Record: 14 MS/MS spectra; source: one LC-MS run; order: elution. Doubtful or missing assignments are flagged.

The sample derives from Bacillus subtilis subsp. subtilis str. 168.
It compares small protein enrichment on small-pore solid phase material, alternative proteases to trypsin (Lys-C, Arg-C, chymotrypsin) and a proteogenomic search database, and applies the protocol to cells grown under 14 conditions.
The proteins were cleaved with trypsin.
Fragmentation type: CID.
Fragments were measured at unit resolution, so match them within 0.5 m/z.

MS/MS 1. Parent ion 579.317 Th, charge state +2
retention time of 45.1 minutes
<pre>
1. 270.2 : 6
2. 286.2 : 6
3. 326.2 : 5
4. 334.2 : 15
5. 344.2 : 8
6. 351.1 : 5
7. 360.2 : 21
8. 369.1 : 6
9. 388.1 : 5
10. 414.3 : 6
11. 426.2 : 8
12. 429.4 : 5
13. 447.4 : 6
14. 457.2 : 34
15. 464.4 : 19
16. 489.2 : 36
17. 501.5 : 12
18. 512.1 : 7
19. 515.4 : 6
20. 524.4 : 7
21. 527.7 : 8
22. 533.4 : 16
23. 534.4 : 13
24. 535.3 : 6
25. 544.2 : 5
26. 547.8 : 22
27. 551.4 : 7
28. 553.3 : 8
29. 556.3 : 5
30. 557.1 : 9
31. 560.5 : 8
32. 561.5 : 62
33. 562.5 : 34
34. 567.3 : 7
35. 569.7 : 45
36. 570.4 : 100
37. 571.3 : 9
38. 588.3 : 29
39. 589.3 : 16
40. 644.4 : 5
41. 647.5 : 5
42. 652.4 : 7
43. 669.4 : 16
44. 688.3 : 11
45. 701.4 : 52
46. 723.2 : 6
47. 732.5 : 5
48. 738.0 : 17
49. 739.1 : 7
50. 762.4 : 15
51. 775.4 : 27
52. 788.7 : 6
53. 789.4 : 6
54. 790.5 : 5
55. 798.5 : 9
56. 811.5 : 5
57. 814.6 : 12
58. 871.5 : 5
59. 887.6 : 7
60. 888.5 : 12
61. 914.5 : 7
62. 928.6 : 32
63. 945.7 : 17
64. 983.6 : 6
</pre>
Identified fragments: 360.2 y3, 489.2 y4, 588.3 y5, 701.4 y6, 814.6 y7, 928.6 y8, 515.4 y9(2+), 344.2 b3, 457.2 b4, 669.4 b6, 798.5 b7, 983.6 b9, 326.2 b3-H2O, 553.3 b5-NH3, 652.4 b6-NH3
ID: (+57.02)-ATNILVEGQR - 70%

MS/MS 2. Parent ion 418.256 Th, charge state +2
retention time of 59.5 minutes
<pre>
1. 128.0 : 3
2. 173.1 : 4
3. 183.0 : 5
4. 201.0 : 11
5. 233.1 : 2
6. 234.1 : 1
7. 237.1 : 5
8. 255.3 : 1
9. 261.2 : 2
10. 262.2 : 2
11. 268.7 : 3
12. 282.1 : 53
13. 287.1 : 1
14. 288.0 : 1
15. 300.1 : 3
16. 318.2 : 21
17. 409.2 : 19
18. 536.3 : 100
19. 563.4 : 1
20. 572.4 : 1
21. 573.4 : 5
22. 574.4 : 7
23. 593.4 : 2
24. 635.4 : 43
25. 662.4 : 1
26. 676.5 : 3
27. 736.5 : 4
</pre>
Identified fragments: 536.3 y5, 268.7 y5(2+), 635.4 y6, 318.2 y6(2+), 736.5 y7, 201.0 b2, 300.1 b3, 183.0 b2-H2O, 282.1 b3-H2O, 662.4 b7-H2O, 173.1 a2, 409.2 precursor-H2O(2+)
ID: VTVPVAIH - 98%
Protein's organism: Bacillus subtilis

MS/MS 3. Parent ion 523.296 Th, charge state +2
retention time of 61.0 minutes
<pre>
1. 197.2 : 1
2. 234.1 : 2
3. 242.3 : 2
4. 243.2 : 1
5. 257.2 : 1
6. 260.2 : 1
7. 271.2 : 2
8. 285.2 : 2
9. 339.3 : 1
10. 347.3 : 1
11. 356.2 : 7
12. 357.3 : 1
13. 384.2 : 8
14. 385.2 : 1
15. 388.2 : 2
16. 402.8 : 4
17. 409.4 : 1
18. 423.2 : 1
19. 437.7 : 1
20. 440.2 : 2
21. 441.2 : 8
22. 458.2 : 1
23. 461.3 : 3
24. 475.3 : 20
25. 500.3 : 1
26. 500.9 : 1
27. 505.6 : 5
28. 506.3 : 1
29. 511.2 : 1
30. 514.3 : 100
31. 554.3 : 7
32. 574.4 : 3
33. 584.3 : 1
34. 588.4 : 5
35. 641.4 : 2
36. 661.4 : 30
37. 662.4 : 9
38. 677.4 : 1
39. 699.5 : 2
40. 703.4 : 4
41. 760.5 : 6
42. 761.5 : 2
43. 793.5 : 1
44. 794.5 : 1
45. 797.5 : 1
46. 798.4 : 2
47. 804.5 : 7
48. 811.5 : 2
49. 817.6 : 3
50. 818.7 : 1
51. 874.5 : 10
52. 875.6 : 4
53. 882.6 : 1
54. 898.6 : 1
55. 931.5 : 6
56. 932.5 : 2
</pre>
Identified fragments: 461.3 y4, 574.4 y5, 661.4 y6, 760.5 y7, 817.6 y8, 874.5 y9, 931.5 y10, 384.2 b5, 356.2 a5, 514.3 precursor-H2O(2+), 385.2 b5 M+1, 662.4 y6 M+1, 761.5 y7 M+1, 818.7 y8 M+1, 875.6 y9 M+1, 932.5 y10 M+1
ID: LGGGVSLNLSK at M+1 - 90%; QITDISQLK - 5%
Protein's organism: Bacillus subtilis

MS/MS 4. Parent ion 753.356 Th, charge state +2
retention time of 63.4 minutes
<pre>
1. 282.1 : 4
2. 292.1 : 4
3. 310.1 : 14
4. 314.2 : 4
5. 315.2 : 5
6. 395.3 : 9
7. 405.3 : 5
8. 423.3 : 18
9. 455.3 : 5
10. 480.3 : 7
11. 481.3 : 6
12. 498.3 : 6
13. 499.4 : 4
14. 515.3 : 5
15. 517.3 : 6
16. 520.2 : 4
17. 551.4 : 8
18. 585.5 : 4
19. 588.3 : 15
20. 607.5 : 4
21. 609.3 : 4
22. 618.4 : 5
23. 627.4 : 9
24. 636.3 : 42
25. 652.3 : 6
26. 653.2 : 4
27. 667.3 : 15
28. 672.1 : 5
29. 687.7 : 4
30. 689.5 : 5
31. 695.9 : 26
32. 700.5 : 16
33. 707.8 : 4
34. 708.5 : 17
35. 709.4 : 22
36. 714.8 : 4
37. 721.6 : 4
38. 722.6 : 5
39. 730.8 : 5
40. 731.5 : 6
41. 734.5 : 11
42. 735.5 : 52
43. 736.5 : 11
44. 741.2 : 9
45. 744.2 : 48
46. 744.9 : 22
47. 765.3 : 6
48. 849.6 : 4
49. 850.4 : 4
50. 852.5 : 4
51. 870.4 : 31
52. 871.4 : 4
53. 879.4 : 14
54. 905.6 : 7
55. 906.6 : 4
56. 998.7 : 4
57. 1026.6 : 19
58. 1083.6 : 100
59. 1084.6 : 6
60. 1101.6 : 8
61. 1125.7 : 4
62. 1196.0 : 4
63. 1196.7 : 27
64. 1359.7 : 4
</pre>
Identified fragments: 636.3 y6, 765.3 y7, 879.4 y8, 1026.6 y9, 1083.6 y10, 1196.7 y11, 667.3 y12(2+), 695.9 y13(2+), 310.1 b3, 423.3 b4, 480.3 b5, 627.4 b6, 741.2 b7, 870.4 b8, 1125.7 b11, 1359.7 b13, 618.4 y6-H2O, 292.1 b3-H2O, 405.3 b4-H2O, 609.3 b6-H2O, 852.5 b8-H2O, 282.1 a3, 395.3 a4, 744.2 precursor-H2O(2+), 871.4 b8 M+1, 1084.6 y10 M+1
ID: N(+0.98)GHIGFNEPGTSFK - 99%
Protein's organism: Bacillus subtilis

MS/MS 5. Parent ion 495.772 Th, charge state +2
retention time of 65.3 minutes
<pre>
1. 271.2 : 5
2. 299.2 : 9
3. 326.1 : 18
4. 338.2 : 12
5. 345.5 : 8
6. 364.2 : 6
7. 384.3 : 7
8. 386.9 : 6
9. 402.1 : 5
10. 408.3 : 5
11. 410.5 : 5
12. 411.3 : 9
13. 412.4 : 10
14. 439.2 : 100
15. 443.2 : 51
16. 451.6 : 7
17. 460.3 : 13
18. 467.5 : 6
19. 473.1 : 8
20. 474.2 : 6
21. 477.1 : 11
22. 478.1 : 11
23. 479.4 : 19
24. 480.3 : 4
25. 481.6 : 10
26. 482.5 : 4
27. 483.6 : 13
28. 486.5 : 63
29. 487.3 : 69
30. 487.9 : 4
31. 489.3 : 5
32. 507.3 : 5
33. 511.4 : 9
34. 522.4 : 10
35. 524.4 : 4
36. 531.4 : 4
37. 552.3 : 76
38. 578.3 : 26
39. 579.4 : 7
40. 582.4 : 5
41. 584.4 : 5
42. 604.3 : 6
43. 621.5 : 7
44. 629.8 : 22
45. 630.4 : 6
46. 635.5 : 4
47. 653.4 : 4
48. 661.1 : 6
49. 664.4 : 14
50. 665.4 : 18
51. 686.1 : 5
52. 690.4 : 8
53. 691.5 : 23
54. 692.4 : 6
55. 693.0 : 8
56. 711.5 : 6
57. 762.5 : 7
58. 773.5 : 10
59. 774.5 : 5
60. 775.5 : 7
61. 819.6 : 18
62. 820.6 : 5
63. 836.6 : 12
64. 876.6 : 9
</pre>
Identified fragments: 338.2 y2, 552.3 y4, 665.4 y5, 836.6 y7, 326.1 b4, 653.4 b7, 762.5 y6-NH3, 524.4 a6, 439.2 y3 or b5, 486.5 precursor-H2O(2+)
ID: (+26.02)-AGGNLLTYR - 75%

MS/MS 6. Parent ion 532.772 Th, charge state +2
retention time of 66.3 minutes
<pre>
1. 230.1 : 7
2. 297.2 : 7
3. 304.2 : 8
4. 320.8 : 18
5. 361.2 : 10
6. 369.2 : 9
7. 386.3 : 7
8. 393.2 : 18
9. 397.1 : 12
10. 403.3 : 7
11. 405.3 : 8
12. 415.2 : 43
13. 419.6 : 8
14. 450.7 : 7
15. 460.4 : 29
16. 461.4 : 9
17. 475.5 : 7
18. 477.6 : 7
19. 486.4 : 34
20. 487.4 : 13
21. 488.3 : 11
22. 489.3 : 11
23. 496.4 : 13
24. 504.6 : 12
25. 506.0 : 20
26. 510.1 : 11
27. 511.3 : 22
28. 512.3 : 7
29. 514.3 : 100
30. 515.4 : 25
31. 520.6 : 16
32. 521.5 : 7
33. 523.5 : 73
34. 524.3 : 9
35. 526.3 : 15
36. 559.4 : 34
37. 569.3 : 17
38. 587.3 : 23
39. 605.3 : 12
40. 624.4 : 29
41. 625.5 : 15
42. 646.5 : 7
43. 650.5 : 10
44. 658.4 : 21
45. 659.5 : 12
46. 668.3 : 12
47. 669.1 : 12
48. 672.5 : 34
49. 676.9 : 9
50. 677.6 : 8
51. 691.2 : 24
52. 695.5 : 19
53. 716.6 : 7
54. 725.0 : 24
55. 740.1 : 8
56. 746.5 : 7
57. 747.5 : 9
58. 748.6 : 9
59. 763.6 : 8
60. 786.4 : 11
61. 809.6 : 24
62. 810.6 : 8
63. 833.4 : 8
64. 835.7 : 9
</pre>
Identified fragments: 361.2 y3, 460.4 y4, 559.4 y5, 672.5 y6, 835.7 y7, 230.1 b2, 393.2 b3, 605.3 b5, 833.4 b7, 587.3 b5-H2O, 523.5 precursor-H2O(2+), 461.4 y4 M+1
ID: (+57.02)-DGYIVVEGR - 50%; D(+57.02)GYIVVEGR - 10%
The fragments leave the site open.

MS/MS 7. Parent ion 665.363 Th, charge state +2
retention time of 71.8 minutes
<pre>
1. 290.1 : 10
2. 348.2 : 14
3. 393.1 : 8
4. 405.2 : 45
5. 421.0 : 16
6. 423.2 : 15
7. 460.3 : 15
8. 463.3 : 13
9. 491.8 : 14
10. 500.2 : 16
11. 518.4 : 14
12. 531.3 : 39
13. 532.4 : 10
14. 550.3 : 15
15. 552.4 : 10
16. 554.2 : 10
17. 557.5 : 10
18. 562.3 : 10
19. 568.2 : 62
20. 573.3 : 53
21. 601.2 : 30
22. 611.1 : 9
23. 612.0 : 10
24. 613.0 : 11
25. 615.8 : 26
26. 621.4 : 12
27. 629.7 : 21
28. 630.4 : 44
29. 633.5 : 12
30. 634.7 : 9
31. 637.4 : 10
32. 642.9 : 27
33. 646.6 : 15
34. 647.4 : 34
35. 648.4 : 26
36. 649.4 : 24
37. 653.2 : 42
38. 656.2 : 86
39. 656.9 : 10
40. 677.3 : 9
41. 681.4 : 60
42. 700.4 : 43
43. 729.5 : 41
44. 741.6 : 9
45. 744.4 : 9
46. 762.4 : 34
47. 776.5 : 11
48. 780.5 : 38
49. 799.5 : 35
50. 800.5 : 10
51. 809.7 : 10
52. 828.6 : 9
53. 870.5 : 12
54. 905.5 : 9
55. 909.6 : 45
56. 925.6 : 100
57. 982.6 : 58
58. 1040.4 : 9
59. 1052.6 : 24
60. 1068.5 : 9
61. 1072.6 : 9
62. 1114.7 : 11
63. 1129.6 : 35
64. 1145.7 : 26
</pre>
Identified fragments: 460.3 y4, 531.3 y5, 630.4 y6, 729.5 y7, 828.6 y8, 925.6 y9, 463.3 y9(2+), 982.6 y10, 491.8 y10(2+), 1145.7 y11, 573.3 y11(2+), 348.2 b3, 405.2 b4, 601.2 b6, 700.4 b7, 799.5 b8, 870.5 b9, 656.2 precursor-H2O(2+), 532.4 y5 M+1, 800.5 b8 M+1
ID: (+26.02)-SAYGPVVVAQNAK - 85%
Protein's organism: Bacillus subtilis

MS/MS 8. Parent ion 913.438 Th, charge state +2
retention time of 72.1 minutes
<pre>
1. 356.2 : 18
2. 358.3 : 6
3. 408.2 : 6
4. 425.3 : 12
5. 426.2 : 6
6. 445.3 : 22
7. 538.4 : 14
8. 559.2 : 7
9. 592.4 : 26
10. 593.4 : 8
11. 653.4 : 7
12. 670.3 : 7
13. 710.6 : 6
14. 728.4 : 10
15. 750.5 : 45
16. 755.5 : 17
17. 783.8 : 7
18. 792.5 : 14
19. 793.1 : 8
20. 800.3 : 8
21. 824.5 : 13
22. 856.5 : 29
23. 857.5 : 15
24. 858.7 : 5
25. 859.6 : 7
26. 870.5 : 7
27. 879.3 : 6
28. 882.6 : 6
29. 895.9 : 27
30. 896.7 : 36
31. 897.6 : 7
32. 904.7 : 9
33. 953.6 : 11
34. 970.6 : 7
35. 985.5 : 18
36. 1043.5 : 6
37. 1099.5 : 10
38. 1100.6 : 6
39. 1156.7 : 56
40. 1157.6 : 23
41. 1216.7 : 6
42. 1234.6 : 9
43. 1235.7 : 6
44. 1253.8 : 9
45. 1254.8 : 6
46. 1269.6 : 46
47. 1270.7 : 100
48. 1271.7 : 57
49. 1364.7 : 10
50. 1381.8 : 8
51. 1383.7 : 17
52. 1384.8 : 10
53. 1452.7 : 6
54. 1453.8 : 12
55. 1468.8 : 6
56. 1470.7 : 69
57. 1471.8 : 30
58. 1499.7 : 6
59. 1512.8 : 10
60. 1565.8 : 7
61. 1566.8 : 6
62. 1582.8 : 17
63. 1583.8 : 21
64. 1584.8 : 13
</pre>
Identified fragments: 358.3 y3, 445.3 y4, 592.4 y5, 755.5 y6, 856.5 y7, 985.5 y8, 1099.5 y9, 1156.7 y10, 1270.7 y11, 1383.7 y12, 1470.7 y13, 1583.8 y14, 792.5 y14(2+), 356.2 b3, 670.3 b6, 970.6 b9, 1234.6 b11, 1381.8 b12, 1468.8 b13, 1582.8 b14, 1452.7 y13-H2O, 425.3 b4-H2O, 538.4 b5-H2O, 653.4 b6-NH3, 710.6 b7-NH3, 824.5 b8-NH3, 953.6 b9-NH3, 1216.7 b11-H2O, 1364.7 b12-NH3, 1043.5 a10, 904.7 precursor-H2O(2+), 593.4 y5 M+1, 857.5 y7 M+1, 1100.6 y9 M+1, 1157.6 y10 M+1, 1235.7 b11 M+1, 1271.7 y11 M+1, 1384.8 y12 M+1, 1471.8 y13 M+1, 1584.8 y14 M+1
ID: (+57.02)-GQISINGNETYFSNPK - 35%

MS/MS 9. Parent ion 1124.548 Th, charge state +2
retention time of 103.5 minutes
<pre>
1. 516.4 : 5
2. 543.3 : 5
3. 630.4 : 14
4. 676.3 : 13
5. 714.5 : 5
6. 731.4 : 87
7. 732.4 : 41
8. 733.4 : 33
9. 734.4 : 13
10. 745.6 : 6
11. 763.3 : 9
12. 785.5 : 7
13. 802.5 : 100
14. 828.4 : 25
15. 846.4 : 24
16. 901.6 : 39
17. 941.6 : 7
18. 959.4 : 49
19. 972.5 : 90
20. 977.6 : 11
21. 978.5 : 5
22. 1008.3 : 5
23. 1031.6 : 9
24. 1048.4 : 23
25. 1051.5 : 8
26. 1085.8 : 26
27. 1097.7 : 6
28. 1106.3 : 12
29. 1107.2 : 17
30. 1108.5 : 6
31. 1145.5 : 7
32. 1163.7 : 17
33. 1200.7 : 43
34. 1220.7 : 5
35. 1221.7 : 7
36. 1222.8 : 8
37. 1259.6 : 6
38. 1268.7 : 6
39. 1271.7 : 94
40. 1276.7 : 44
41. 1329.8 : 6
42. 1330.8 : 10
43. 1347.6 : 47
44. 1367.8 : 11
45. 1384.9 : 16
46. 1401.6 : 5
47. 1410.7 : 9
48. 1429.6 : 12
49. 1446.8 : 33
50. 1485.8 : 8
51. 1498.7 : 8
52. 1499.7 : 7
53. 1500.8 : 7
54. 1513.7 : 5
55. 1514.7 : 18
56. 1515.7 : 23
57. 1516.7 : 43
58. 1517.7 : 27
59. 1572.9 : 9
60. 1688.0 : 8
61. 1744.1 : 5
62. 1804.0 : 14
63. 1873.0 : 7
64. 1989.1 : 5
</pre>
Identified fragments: 516.4 y5, 630.4 y6, 731.4 y7, 802.5 y8, 901.6 y9, 972.5 y10, 1085.8 y11, 1200.7 y12, 1271.7 y13, 1384.9 y14, 1485.8 y15, 1572.9 y16, 1688.0 y17, 676.3 b6, 763.3 b7, 977.6 b9, 1048.4 b10, 1163.7 b11, 1276.7 b12, 1347.6 b13, 1446.8 b14, 1804.0 b18, 1989.1 b20, 714.5 y7-NH3, 785.5 y8-NH3, 1367.8 y14-NH3, 745.6 b7-H2O, 846.4 b8-H2O, 1145.5 b11-H2O, 1259.6 b12-NH3, 1329.8 b13-H2O, 1500.8 b15-NH3, 959.4 b9-H2O or y19(2+), 732.4 y7 M+1, 978.5 b9 M+1
ID: (+57.02)-SGETEDSTIADIAVATNAGQIK - 55%; SGETE(+57.02)DSTIADIAVATNAGQIK - 5%
The fragments leave the site open.

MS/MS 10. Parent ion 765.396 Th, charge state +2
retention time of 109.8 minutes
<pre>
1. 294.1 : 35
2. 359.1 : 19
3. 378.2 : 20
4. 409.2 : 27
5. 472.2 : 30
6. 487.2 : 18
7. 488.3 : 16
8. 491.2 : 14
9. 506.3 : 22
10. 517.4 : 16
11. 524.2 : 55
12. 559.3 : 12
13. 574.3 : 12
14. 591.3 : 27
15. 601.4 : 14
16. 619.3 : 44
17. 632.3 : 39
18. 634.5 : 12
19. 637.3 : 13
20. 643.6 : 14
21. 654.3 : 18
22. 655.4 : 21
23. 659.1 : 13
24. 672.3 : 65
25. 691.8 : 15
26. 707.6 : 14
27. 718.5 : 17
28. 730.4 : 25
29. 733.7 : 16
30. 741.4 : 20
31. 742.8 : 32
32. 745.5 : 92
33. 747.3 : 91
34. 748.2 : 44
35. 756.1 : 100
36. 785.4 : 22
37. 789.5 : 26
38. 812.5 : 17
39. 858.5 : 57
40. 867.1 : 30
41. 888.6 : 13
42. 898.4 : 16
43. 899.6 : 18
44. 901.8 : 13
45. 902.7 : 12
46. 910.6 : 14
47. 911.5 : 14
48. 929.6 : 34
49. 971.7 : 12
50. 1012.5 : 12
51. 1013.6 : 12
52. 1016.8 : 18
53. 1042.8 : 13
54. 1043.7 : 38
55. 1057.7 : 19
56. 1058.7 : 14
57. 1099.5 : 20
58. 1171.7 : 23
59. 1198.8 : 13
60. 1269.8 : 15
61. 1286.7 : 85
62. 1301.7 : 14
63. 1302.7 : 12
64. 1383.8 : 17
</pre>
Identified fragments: 517.4 y4, 632.3 y5, 745.5 y6, 858.5 y7, 929.6 y8, 1043.7 y9, 1171.7 y11, 1286.7 y12, 359.1 b3, 487.2 b5, 601.4 b6, 672.3 b7, 785.4 b8, 1383.8 b13, 654.3 b7-H2O, 655.4 b7-NH3, 756.1 precursor-H2O(2+)
ID: (+57.02)-SVDGANAILDELQK - 65%

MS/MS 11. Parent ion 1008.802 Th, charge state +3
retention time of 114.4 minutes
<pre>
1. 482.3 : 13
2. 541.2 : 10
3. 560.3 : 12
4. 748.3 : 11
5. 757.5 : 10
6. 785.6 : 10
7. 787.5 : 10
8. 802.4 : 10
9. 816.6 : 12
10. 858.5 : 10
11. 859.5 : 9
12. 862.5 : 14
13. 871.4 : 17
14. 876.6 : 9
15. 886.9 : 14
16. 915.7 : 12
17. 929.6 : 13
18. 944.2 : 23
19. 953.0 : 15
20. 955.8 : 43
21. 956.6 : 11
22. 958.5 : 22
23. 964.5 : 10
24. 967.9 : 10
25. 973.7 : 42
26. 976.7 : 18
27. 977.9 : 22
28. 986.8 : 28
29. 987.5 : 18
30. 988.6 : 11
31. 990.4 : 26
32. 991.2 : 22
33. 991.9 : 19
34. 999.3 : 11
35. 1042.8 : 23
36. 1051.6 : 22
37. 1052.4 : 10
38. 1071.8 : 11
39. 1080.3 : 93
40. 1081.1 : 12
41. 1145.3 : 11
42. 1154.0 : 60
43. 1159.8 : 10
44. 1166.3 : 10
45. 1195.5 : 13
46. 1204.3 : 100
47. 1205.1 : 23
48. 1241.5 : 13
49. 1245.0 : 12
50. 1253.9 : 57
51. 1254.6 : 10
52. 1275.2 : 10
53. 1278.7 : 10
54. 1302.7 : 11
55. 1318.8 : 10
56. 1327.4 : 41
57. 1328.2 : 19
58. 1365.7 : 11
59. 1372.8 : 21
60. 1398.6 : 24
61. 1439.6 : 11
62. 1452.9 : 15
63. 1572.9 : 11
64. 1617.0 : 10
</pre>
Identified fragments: 787.5 y7, 858.5 y8, 987.5 y19(2+), 1080.3 y21(2+), 1154.0 y22(2+), 1204.3 y23(2+), 1253.9 y24(2+), 1327.4 y25(2+), 1398.6 y27(2+), 1051.6 b10, 1195.5 b12, 991.2 b19(2+), 1439.6 b28(2+), 915.7 y17(2+) or y9
ID: DIAAFVTFGEGSSNQGDFHEGAN(+0.98)FAAVHK - 80%

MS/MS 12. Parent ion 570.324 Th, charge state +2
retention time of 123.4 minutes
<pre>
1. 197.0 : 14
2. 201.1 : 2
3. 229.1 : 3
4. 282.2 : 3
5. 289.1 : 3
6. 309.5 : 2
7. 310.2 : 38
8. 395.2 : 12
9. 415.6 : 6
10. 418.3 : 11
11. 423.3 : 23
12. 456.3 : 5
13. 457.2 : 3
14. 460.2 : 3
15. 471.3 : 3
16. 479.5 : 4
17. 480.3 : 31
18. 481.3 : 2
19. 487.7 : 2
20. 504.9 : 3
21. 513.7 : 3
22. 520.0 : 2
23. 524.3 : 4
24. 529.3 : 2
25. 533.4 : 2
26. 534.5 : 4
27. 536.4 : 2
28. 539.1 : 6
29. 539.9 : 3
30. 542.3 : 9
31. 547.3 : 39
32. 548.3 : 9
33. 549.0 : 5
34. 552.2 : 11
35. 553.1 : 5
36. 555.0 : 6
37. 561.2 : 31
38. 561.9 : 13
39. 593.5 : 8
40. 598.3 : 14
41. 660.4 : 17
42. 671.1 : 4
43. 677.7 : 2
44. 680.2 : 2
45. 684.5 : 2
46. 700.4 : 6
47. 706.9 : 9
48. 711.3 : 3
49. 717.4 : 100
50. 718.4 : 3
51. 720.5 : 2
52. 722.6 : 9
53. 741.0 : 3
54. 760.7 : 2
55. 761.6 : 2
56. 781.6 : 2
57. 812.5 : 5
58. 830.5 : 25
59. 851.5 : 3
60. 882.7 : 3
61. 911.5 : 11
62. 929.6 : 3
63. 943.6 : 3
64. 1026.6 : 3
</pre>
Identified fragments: none
ID: no reliable match

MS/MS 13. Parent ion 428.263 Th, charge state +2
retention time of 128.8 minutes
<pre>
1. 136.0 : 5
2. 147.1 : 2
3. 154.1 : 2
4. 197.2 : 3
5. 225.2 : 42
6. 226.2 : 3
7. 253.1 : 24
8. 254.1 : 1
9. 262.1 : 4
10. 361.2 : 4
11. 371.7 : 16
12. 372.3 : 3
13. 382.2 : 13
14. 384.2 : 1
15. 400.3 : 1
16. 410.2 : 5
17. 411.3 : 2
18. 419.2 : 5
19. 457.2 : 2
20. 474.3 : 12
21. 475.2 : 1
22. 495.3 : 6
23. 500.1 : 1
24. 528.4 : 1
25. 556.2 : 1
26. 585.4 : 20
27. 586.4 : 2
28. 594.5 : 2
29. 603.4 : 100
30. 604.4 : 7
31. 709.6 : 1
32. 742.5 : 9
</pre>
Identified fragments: none
ID: unassigned

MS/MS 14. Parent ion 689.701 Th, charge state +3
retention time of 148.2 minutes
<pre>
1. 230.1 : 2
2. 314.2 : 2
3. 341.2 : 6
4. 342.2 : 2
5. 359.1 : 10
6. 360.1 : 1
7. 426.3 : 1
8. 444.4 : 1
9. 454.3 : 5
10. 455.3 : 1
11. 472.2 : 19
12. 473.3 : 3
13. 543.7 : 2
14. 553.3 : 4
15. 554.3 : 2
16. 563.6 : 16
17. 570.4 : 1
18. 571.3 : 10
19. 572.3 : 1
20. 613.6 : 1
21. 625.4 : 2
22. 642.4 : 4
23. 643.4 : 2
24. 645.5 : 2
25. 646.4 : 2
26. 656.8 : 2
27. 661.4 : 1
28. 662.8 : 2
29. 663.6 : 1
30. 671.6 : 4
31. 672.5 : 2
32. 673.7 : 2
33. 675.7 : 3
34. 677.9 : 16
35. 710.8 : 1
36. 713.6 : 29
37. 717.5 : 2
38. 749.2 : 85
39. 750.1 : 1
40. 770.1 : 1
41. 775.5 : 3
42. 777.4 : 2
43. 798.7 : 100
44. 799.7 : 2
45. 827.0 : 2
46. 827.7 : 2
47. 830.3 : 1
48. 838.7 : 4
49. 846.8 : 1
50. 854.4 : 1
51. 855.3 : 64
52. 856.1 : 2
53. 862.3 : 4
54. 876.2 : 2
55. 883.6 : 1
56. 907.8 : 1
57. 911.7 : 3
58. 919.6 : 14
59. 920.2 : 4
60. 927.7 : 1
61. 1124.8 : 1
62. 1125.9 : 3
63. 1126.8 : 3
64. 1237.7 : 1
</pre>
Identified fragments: 677.9 y12(2+), 713.6 y13(2+), 749.2 y14(2+), 798.7 y15(2+), 855.3 y16(2+), 919.6 y17(2+), 230.1 b2, 359.1 b3, 472.2 b4, 571.3 b5, 642.4 b6, 341.2 b3-H2O, 454.3 b4-H2O, 553.3 b5-H2O, 360.1 b3 M+1, 455.3 b4-H2O M+1, 473.3 b4 M+1, 572.3 b5 M+1, 643.4 b6 M+1
ID: (+57.02)-DGEIVAAPVLALSLSFDHR - 25%; D(+57.02)GEIVAAPVLALSLSFDHR - 10%
The fragments leave the site open.